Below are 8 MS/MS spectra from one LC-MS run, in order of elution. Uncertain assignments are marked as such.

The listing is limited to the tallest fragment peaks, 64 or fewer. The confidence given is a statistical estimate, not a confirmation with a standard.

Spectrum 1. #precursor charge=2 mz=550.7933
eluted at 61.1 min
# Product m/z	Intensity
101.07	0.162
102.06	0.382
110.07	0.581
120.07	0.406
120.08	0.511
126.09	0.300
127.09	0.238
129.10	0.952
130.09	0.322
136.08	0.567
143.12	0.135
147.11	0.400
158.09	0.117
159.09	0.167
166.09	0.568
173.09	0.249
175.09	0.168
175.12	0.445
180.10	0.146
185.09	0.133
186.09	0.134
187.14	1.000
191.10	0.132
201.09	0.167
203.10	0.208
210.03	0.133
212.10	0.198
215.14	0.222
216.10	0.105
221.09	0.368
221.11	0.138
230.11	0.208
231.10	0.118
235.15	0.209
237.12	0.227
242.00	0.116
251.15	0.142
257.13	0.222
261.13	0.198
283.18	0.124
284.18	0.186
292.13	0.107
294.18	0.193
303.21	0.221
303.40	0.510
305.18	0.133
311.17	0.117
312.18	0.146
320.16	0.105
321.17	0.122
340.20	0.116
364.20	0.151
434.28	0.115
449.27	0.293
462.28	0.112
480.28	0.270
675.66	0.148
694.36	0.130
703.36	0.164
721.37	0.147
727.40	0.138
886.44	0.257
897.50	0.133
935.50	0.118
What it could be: {"TLKHEGPTAF": "low"}
Annotation:
102.06	E immonium
110.07	H immonium
120.08	F immonium
166.09	y1
187.14	a2
215.14	b2
237.12	y2
320.16	y3-H2O
462.28	b4-H2O
886.44	y8
935.50	b9

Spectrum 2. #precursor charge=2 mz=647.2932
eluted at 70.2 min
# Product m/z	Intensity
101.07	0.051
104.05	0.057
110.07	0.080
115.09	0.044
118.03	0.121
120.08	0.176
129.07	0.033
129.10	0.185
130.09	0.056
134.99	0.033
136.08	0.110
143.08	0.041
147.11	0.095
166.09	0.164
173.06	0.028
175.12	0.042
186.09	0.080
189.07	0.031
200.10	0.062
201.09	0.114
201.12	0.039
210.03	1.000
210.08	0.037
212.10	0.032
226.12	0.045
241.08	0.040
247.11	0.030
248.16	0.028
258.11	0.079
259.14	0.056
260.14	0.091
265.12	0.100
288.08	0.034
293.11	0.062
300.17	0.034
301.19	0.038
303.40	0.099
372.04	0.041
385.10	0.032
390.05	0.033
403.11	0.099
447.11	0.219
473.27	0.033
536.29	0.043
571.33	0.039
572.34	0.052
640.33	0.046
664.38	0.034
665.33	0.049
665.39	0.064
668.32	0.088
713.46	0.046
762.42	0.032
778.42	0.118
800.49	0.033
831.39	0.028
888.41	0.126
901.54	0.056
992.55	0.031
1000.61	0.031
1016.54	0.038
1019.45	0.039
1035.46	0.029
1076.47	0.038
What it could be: {"ITHC[Carbamidomethyl]GVYGMGQA": "moderate"}
Annotation:
101.07	Q immonium
104.05	M immonium
110.07	H immonium
136.08	Y immonium
200.10	y2-H2O
201.09	y2-NH3
258.11	y3-NH3
640.33	a6
668.32	b6
831.39	b7
888.41	b8
1019.45	b9
1076.47	b10

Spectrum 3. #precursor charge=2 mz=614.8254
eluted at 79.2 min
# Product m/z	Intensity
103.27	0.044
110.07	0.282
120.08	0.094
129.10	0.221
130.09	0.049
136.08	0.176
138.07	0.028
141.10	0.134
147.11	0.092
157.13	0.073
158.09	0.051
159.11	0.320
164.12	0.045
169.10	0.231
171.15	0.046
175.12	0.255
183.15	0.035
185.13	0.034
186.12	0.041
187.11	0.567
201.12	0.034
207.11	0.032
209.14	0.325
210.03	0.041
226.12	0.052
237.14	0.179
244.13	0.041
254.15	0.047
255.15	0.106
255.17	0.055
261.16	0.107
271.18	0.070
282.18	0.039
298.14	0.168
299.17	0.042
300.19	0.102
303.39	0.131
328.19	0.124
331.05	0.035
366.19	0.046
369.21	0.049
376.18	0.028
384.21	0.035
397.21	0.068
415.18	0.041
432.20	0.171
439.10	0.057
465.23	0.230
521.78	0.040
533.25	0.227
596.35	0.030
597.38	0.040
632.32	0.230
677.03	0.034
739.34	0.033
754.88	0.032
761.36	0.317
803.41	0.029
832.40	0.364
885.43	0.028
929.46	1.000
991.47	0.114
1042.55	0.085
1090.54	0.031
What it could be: {"SVLPAEVTPC[Carbamidomethyl]R": "very high"}
Matched intensity: 57%
Cleavages seen: 8 of 10
Termini: one end was not made by the enzyme
Order not fixed by the main ion series: S1-V2, P9-C10
Annotation:
158.09	y1-NH3
159.11	a2
169.10	b2-H2O
175.12	y1
187.11	b2
201.12	int VT
282.18	b3-H2O
298.14	int PAE
300.19	b3
397.21	int PAEV
415.18	y3-NH3
432.20	y3
465.23	y8++
521.78	y9++
533.25	y4
632.32	y5
761.36	y6
832.40	y7
929.46	y8
1042.55	y9

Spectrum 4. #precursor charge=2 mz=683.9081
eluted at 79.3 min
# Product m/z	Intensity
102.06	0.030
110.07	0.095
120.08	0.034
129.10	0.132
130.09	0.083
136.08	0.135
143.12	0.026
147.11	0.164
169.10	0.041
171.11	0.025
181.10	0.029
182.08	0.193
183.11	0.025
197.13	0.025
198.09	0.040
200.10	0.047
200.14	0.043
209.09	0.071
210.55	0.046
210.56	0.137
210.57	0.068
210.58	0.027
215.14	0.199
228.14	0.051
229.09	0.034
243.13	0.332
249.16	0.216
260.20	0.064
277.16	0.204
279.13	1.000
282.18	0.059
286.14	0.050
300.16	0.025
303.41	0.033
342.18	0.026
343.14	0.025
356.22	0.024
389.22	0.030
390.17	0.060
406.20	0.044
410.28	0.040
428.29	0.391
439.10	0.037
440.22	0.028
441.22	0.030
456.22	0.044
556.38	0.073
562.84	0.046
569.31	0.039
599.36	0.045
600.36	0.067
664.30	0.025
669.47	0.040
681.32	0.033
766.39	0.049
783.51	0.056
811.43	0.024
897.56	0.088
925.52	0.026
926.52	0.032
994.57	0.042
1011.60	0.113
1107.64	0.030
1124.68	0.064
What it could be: {"LELNNNLKPAIK": "very high"}
Matched intensity: 40%
Cleavages seen: 9 of 11
Termini: one end was not made by the enzyme
Order not fixed by the main ion series: L1-E2, P9-A10
Annotation:
102.06	E immonium
129.10	y1-H2O
130.09	y1-NH3
147.11	y1
215.14	a2
243.13	b2
260.20	y2
282.18	int PAI
342.18	int LNN
343.14	int NNN
356.22	b3
410.28	y4-H2O
428.29	y4
456.22	int LNNN
556.38	y5
562.84	y10++
669.47	y6
681.32	b6-NH3
783.51	y7
811.43	b7
897.56	y8
994.57	y9-NH3
1011.60	y9
1124.68	y10

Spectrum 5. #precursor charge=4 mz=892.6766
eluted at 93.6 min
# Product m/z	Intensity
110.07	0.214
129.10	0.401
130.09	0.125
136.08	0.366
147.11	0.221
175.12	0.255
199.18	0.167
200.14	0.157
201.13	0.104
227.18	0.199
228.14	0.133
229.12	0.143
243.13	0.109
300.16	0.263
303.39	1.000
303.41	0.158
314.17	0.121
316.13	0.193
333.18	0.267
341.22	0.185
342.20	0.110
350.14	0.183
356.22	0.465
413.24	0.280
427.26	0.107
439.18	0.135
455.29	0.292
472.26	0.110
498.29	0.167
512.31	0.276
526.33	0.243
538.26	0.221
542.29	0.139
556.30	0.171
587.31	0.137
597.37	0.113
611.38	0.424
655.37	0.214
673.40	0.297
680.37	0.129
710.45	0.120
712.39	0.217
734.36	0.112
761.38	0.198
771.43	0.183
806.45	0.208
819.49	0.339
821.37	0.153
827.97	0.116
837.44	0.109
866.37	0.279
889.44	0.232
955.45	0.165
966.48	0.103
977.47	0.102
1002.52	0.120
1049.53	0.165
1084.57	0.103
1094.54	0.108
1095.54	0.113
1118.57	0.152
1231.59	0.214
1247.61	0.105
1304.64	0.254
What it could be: {"IGEYDKDKPAENKDDETC[Carbamidomethyl]LIHQEYLLDADK isolated at M+2": "high"}
Matched intensity: 21%
Cleavages seen: 8 of 29
Order not fixed by the main ion series: I1-E3, Y4-D7, K8-I20, Y24-D27, A28-D29
Annotation:
110.07	H immonium
129.10	y1-H2O
130.09	y1-NH3
136.08	Y immonium
147.11	y1
300.16	b3
333.18	y3
821.37	b7
837.44	y7
966.48	y8
1094.54	y9
1095.54	y9 isotope
1231.59	y10

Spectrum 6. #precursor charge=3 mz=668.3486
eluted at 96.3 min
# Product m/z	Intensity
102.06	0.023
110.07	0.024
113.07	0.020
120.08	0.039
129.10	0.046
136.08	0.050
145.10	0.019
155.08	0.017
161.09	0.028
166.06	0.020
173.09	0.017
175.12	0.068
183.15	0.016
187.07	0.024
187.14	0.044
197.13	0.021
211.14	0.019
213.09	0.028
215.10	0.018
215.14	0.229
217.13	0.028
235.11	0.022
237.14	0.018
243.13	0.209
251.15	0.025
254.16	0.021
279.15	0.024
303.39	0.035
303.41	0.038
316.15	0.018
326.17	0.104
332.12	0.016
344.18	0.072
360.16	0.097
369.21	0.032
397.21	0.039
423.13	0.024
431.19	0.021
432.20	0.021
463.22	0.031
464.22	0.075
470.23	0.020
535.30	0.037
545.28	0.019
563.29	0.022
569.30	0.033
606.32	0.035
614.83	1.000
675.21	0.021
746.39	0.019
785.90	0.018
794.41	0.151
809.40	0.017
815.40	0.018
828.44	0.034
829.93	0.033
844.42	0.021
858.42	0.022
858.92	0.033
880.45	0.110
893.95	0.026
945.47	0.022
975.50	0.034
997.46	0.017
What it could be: {"LETAPFDPRFPNQNVTR isolated at M+1": "high"}
Matched intensity: 69%
Cleavages seen: 7 of 16
Order not fixed by the main ion series: L1-E2, P5-D7, P8-R9, P11-T16
Annotation:
102.06	E immonium
120.08	F immonium
145.10	int TA-CO
155.08	int TA-H2O
173.09	int TA
175.12	y1
213.09	int DP
215.14	a2
243.13	b2
254.16	int PR
326.17	b3-H2O
344.18	b3
360.16	int PFD
397.21	b4-H2O
431.19	int APFD
606.32	y10-NH3++
614.83	y10++
785.90	y13-NH3++
794.41	y13++
828.44	y7
829.93	y14++
880.45	y15++
975.50	y8

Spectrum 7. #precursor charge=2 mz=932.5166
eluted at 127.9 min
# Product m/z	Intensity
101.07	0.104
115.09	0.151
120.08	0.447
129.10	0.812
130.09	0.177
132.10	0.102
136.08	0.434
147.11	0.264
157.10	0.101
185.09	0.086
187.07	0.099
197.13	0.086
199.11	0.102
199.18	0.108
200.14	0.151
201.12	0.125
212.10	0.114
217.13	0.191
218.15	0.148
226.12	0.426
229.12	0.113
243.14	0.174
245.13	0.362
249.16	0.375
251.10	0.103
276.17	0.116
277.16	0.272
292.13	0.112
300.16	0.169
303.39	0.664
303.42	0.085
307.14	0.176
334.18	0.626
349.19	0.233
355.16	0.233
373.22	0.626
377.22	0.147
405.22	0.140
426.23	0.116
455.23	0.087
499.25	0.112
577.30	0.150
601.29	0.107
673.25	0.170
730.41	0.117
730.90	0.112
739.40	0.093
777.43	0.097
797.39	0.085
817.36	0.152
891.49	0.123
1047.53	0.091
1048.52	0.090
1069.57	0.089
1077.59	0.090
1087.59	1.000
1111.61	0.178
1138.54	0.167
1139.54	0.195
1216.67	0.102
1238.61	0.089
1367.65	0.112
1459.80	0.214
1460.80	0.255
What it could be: {"LYGAPFKPAQTLLDMAK": "high"}
Matched intensity: 56%
Cleavages seen: 8 of 16
Termini: one end was not made by the enzyme
Order not fixed by the main ion series: L1-Y2, P5-K7, P8-L12, L13-D14
Annotation:
101.07	Q immonium
120.08	F immonium
129.10	y1-H2O
130.09	y1-NH3
136.08	Y immonium
147.11	y1
200.14	y2-H2O
201.12	y2-NH3
218.15	y2
226.12	int GAP
249.16	a2
277.16	b2
292.13	int YGA
334.18	b3
349.19	y3
373.22	int PFK
377.22	a4
405.22	b4
577.30	y5
777.43	b7
1069.57	y10-H2O
1087.59	y10
1459.80	y13
1460.80	y13 isotope

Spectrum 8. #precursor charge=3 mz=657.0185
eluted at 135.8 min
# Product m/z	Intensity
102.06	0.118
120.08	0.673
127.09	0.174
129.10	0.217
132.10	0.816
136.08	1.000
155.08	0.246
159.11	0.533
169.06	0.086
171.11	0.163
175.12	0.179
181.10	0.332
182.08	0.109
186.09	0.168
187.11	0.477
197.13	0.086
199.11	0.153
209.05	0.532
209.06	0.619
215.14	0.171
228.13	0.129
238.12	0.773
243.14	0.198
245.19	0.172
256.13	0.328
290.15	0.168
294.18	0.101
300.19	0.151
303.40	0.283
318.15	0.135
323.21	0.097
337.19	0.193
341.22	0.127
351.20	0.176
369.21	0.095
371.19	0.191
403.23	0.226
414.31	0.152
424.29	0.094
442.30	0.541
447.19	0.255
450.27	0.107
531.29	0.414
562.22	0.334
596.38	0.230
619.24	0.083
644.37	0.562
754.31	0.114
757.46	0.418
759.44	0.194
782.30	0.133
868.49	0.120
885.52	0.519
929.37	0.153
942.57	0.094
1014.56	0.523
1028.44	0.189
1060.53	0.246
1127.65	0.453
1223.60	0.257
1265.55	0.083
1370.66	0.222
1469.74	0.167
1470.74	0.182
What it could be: {"KITVPGYEDGYFVGPTIL": "very high"}
Matched intensity: 41%
Cleavages seen: 9 of 17
Termini: one end was not made by the enzyme
Order not fixed by the main ion series: K1-V4, P5-G6, E8-G10, G14-T16
Annotation:
102.06	E immonium
120.08	F immonium
132.10	y1
136.08	Y immonium
238.12	int GPT-H2O
245.19	y2
256.13	int GPT
318.15	int PGY
369.21	int GPTI
414.31	a4
424.29	b4-H2O
442.30	b4
447.19	int PGYE
562.22	int PGYED
596.38	b6
619.24	int PGYEDG
759.44	b7
1060.53	b10
1223.60	b11
1370.66	b12
1469.74	b13
1470.74	b13 isotope

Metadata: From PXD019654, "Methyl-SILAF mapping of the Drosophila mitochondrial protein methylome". The sample is from Drosophila melanogaster. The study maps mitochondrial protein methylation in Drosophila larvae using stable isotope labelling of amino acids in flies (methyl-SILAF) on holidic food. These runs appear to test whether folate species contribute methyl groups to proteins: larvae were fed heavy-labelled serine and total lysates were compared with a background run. The peptides result from digestion with trypsin. Which fragmentation method? HCD.